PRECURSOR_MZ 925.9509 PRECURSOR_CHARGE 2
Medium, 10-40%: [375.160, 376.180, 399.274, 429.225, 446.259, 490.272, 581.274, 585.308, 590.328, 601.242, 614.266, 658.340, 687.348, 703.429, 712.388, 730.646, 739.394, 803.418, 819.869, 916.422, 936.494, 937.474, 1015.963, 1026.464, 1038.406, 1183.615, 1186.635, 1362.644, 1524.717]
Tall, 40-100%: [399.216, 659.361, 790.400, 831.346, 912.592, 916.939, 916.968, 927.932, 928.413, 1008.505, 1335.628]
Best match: LVDVADTEAFMGIINDK (0.90)
Elemental formula: C81H131N19O28S
Calculated mass: 1849.9132 Da
Intensity explained: 30%
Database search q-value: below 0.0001
Precursor neutral mass: 1849.887 Da
Identified fragments: 376.180 is y3 | 659.361 is y6 | 790.400 is y7 | 937.474 is y8 | 1008.505 is y9 | 819.869 is y15++ | 1362.644 is b13 | 585.308 is y5-NH3 | 1335.628 is y12-H2O | 916.968 is prec-H2O++

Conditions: Sample conditions: organism: Macaca fascicularis; material: sperm. Digestion of the proteins employed trypsin. Recorded on timsTOF Pro.